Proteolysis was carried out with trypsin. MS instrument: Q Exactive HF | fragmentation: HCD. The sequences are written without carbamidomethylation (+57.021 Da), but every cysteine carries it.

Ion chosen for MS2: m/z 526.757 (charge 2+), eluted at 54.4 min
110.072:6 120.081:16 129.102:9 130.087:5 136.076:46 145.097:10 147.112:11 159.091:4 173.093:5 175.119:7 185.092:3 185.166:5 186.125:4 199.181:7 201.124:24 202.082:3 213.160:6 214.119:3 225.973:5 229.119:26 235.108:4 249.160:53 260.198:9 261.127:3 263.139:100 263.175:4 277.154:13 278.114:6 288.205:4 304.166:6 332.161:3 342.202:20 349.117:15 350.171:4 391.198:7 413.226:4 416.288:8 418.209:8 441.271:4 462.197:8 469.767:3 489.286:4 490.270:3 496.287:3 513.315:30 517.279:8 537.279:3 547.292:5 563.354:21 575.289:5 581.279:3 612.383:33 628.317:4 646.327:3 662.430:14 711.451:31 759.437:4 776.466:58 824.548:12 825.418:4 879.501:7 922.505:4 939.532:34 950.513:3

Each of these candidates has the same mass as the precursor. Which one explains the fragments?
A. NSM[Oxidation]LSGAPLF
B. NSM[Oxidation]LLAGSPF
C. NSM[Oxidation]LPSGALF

B, namely NSM[Oxidation]LLAGSPF. b and y ions matched: 3 for A, 7 for B and 3 for C.

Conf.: almost certain
Identified fragments: 263.139 = y2+, 120.081 = Imm-F, 349.117 = b3+, 462.197 = b4+, 575.289 = b5+, 547.292 = a5+, 350.171 = y3+, 628.317 = b6-H2O+, 332.161 = y3-H2O+, 646.327 = b6+, 202.082 = b2+